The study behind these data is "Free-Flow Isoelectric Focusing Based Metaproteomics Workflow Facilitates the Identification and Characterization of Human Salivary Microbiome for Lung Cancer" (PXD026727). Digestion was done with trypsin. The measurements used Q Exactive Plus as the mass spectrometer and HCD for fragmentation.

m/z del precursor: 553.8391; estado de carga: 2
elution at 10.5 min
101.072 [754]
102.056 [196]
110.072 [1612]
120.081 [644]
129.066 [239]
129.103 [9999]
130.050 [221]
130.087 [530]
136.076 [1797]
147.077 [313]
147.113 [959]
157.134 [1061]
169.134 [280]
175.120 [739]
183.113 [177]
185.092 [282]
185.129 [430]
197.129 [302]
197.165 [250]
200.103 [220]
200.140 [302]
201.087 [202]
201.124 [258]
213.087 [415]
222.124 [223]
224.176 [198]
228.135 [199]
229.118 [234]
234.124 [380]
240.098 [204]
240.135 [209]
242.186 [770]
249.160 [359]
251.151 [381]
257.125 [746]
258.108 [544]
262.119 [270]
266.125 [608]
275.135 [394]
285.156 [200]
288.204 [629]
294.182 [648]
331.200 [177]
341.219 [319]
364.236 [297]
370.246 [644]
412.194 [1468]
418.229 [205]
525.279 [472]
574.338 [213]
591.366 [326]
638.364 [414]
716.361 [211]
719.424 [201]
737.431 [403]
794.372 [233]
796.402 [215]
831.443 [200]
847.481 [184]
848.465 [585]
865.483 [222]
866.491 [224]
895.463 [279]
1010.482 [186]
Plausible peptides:
1. LKQVLLHQQ: 99%
Elemental formula: C50H87N15O13
Share of listed intensity explained: 29%
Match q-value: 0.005
Observed mass: 1105.664 Da
Cleavage: one end was not made by the enzyme
Order not shown by the fragments: L1-K2
Explained peaks: 147.077 is y1 | 275.135 is y2 | 412.194 is y3 | 525.279 is y4 | 638.364 is y5 | 737.431 is y6 | 865.483 is y7 | 242.186 is b2 | 370.246 is b3 | 129.066 is y1-H2O | 130.050 is y1-NH3 | 257.125 is y2-H2O | 258.108 is y2-NH3 | 848.465 is y7-NH3 | 224.176 is b2-H2O | 341.219 is int QVL | 364.236 is int LLH | 101.072 is Imm-Q | 110.072 is Imm-H | 866.491 is y7 isotope